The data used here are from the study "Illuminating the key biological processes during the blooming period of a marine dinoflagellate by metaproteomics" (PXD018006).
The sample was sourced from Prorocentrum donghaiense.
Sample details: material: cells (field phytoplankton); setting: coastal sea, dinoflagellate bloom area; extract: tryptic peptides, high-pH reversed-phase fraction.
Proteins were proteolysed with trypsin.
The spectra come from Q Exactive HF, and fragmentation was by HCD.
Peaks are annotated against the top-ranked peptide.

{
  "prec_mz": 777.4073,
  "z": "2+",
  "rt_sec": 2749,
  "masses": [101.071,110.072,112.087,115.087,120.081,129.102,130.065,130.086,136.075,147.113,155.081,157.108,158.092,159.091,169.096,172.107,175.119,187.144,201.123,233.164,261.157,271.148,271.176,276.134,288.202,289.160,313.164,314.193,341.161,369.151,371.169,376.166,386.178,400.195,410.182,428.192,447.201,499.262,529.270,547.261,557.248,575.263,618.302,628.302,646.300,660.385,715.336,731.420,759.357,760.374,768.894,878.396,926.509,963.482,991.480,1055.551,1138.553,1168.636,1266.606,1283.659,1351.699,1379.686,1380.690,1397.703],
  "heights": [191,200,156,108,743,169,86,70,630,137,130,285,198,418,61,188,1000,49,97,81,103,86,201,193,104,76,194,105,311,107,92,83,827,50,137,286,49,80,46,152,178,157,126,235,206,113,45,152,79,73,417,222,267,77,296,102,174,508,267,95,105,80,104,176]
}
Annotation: 175.119 = y1 | 288.202 = y2 | 926.509 = y7 | 1055.551 = y8 | 1168.636 = y9 | 1283.659 = y10 | 1397.703 = y11 | 271.148 = b2 | 386.178 = b3 | 499.262 = b4 | 628.302 = b5 | 715.336 = b6 | 878.396 = b7 | 991.480 = b8 | 1138.553 = b9 | 1266.606 = b10 | 1379.686 = b11 | 157.108 = y1-H2O | 158.092 = y1-NH3 | 271.176 = y2-NH3 | 1380.690 = y11-NH3 | 369.151 = b3-NH3 | 963.482 = a8 | 1351.699 = a11 | 768.894 = precursor-NH3^2 | 233.164 = internal IF-CO | 261.157 = internal IF | 276.134 = internal FQ | 101.071 = imm Q | 112.087 = imm R-NH3 | 120.081 = imm F | 136.075 = imm Y
Putative peptide: RNDLESYIFQIR
Certainty: high, 99%
Competing matches: nothing close
PTMs: none; Monoisotopic mass: 1552.7998 Da; Mass error: +0.2 ppm; Observed mass: 1552.800 Da; Residues the ladder does not order: none